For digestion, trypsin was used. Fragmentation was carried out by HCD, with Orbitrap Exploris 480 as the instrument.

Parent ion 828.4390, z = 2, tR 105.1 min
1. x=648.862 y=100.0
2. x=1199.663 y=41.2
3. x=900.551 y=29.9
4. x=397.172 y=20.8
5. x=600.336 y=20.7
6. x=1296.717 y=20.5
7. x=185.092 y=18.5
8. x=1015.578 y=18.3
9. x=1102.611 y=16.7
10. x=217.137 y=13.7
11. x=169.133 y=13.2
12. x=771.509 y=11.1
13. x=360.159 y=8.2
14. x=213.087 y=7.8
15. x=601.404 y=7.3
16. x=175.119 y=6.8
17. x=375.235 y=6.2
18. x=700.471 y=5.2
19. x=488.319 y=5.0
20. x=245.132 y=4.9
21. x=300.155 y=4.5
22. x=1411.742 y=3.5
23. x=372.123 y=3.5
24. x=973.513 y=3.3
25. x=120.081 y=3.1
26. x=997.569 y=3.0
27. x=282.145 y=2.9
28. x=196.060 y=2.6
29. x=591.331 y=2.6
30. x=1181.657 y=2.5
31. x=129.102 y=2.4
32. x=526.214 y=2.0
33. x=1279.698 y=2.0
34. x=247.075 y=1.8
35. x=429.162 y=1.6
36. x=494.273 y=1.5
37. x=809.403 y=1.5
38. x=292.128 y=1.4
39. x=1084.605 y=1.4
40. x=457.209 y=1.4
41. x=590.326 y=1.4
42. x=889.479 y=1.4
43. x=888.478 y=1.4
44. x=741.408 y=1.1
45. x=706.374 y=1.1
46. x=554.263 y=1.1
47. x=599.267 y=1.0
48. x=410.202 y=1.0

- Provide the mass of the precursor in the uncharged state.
  With 1.00728 as the proton mass, (m/z − 1.00728) × 2 = 1654.863 Da.

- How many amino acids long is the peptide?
  Its length is 15 residues.

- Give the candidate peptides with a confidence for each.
  LMDPPSN(+0.98)EAVLLSIR
Confidence: 99%

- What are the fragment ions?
  648.86	y12++
1199.66	y11
900.55	y8
397.17	int DPPS
600.34	y11++
1296.72	y12
185.09	int PS
1015.58	y9
1102.61	y10
217.14	a2
771.51	y7
360.16	b3
213.09	int DP
601.40	y5
175.12	y1
375.24	y3
700.47	y6
488.32	y4
245.13	b2
300.16	int EAV
1411.74	y13
997.57	y9-H2O
282.15	int PPS
591.33	y11-H2O++
1181.66	y11-H2O
526.21	int PPSN(+0.98)E
1279.70	y12-NH3
247.08	int MD
429.16	int PSN(+0.98)E
1084.61	y10-H2O
457.21	b4
706.37	y13++
554.26	b5
599.27	int PSN(+0.98)EAV